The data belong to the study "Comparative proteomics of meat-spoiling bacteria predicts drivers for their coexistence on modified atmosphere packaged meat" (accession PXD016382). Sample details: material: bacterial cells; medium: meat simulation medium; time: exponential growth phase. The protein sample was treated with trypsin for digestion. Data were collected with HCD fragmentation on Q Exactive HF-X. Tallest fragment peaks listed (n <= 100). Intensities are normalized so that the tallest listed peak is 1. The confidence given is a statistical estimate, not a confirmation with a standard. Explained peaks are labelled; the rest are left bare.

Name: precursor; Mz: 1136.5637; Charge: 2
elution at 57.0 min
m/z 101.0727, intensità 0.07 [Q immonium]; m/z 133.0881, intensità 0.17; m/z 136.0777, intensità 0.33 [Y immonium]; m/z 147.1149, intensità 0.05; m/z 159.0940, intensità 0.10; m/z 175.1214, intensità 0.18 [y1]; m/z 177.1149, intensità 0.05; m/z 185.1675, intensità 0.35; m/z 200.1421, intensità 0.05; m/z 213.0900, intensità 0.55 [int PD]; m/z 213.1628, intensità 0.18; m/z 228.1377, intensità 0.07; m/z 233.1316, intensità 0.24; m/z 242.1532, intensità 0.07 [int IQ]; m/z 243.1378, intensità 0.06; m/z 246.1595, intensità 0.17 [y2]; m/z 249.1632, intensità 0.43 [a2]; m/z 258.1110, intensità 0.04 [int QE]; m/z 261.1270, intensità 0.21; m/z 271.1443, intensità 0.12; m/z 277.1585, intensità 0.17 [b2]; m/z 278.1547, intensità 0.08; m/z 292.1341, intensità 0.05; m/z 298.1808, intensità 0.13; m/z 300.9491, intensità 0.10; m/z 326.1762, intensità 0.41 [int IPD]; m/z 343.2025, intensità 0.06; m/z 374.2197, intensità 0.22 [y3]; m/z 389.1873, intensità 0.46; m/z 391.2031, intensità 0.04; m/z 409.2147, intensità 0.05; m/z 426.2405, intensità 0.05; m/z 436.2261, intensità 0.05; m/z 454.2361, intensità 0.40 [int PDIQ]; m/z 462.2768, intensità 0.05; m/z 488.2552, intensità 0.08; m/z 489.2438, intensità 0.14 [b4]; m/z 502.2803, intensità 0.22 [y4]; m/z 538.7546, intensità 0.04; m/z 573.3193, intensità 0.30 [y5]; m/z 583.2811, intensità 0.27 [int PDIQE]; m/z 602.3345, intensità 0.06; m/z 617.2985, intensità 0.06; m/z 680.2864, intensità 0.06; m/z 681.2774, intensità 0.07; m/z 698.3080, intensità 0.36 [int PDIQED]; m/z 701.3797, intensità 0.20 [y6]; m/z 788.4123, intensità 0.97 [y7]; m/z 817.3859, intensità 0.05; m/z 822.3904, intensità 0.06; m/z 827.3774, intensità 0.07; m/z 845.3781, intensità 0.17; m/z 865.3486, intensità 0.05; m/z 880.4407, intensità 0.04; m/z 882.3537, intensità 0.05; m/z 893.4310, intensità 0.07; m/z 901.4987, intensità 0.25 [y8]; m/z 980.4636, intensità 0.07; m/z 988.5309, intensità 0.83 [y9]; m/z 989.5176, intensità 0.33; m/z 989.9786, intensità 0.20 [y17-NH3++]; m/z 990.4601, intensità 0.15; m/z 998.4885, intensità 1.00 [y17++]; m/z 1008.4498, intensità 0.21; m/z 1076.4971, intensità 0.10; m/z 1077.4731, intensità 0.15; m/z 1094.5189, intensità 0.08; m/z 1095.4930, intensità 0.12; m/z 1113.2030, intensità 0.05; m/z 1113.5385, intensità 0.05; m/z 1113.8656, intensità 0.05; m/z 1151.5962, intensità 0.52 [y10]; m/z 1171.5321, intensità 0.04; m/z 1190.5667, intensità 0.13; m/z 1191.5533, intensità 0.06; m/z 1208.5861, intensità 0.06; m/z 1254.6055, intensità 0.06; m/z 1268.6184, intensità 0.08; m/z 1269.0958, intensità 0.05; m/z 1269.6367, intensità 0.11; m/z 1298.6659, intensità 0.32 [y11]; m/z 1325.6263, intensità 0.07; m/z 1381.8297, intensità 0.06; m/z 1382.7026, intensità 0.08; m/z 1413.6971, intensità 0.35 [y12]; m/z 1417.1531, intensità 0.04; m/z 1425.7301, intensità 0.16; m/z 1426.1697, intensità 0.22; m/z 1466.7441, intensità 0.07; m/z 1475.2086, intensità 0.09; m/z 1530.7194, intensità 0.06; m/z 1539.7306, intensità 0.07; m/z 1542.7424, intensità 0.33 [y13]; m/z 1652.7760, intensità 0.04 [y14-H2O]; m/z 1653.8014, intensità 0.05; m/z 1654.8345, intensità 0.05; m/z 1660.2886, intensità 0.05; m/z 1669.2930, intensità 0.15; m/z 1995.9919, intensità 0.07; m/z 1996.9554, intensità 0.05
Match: YIPDIQEDFYSISQAQQAR
Match probability: 99%
Mass error: +14.1 ppm | Matched intensity: 57% | Bond coverage: 15 of 18 | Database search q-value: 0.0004 | Precursor neutral mass: 2271.113 Da | Order not fixed by the main ion series: Y1-I2, P3-D4, I5-Q6